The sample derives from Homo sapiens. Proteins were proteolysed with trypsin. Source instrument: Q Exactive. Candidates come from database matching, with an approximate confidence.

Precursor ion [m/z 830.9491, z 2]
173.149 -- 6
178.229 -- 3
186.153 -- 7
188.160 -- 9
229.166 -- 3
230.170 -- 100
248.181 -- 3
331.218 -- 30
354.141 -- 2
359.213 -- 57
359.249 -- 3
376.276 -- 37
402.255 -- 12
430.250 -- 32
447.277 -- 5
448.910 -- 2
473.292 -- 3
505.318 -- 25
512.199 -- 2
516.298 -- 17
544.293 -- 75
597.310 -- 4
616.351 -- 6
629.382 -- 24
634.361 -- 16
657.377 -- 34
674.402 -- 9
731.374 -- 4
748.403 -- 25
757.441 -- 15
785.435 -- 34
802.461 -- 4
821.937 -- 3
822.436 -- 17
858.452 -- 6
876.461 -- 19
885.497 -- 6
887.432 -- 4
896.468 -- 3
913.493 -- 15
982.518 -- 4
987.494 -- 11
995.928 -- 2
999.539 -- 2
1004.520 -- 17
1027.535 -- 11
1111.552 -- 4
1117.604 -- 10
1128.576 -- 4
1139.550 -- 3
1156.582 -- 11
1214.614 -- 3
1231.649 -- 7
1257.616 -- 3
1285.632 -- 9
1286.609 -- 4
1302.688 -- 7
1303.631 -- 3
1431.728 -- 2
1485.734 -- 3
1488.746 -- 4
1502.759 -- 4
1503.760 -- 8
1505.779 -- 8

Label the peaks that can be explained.
whole tag	230.17
a1	331.22
b1	359.21
y1-17	359.25
y1	376.28
a2	402.26
b2	430.25
y2	505.32
a3	516.30
b3	544.29
y3-18	616.35
a4	629.38
y3	634.36
b4	657.38
y4-17	731.37
y4	748.40
a5	757.44
b5	785.44
precursor-18(2+)	821.94
precursor-17(2+)	822.44
y5-18	858.45
y5	876.46
a6	885.50
b6-17	896.47
b6	913.49
y6-17	987.49
a7	999.54
y6	1004.52
b7	1027.54
y7	1117.60
b8-17	1139.55
b8	1156.58
y8-17	1214.61
y8	1231.65
b9	1285.63
y9	1302.69

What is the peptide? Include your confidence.
* (+229.16)-EANLQQNEEK(+229.16) [99%]

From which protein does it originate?
Serine/threonine-protein phosphatase 4 regulatory subunit 2 (PPP4R2, Q9NY27), residues 201 to 210.